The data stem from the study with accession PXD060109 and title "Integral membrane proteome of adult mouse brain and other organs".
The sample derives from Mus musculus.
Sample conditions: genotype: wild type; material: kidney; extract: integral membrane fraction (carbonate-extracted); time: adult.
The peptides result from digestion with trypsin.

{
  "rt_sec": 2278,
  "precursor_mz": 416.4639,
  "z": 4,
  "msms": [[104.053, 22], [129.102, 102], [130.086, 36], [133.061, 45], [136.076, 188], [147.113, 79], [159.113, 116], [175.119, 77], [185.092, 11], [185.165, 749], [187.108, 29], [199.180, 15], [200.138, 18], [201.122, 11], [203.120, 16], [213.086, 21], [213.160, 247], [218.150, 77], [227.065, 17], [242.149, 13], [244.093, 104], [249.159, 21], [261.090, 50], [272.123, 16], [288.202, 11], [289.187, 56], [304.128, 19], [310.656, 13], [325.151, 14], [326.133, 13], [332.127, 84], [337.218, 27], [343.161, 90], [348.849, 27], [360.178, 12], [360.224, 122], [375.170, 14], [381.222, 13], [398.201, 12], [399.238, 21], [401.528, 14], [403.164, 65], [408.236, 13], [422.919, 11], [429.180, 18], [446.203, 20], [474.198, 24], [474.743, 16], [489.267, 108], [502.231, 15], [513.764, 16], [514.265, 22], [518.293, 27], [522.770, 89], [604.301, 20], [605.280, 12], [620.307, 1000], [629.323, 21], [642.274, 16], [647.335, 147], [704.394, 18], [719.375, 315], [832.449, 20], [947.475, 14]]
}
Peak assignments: {"y1": 147.113, "y4": 518.293, "y5": 647.335, "y7": 832.449, "y8": 947.475, "y9 2+": 522.770, "y9 3+": 348.849, "y10 2+": 604.301, "b2": 244.093, "b3": 343.161, "y1-H2O": 129.102, "y1-NH3": 130.086, "y5-H2O": 629.323, "y9-H2O 2+": 513.764, "b2-NH3": 227.065, "b3-H2O": 325.151, "b3-NH3": 326.133, "PDGK internal": 398.201, "PDGKED internal": 642.274, "Imm-Y": 136.076}
Top candidate: DQVIYPDGKEDQKK
Estimated probability: 99%
Chemical formula: C72H115N19O26; Error: +0.3 ppm; Matched intensity: 23%; Backbone bonds with an ion: 9 of 13; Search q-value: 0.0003
Likely co-fragmented peptide: IVMEAAAK/2 at m/z 416.73, with b2 213.160, y2 218.150, y3 289.187, y4 360.224, y5 489.267, y6 620.307, y7 719.375